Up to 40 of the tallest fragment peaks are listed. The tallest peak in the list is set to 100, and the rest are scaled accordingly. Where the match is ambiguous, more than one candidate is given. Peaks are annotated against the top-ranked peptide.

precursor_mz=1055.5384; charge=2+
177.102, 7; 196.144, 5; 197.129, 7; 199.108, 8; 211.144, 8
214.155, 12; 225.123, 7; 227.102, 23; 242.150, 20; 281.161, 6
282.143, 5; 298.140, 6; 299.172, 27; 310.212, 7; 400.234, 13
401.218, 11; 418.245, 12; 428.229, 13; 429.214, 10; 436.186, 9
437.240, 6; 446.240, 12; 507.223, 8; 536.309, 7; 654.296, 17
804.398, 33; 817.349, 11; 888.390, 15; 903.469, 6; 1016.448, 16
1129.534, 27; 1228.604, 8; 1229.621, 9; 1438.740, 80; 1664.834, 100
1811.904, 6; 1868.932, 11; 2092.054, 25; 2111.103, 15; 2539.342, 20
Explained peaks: 199.108 int PE-CO, 211.144 int PL, 214.155 a2+, 225.123 b2-NH3+, 227.102 int PE, 242.150 b2+, 281.161 b3-H2O+, 282.143 b3-NH3+, 299.172 b3+, 310.212 int PLV, 418.245 a4+, 428.229 b4-H2O+, 429.214 b4-NH3+, 436.186 y3+, 437.240 int PEPL, 446.240 b4+, 507.223 y4+, 536.309 int PEPLV, 654.296 y5+, 817.349 y6+, 888.390 y7+, 1016.448 y8+, 1129.534 y9+, 1228.604 y10+, 1438.740 y12+, 1664.834 y14+, 1811.904 y15+, 1868.932 y16+
Call: QLGFPEPLVIQAYFAC[Carbamidomethyl]EK (firm, 99%)
Formula: C99H148N22O27S | Calculated monoisotopic mass: 2109.0605 Da | Error: +0.8 ppm | Explained intensity: 76% | Bonds covered: 12 of 17

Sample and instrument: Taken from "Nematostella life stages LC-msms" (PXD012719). Material from Nematostella vectensis was analysed. The digesting enzyme was trypsin. Instrument | Q Exactive. Where isotope peaks gave a fragment's charge, it was converted to its singly charged m/z.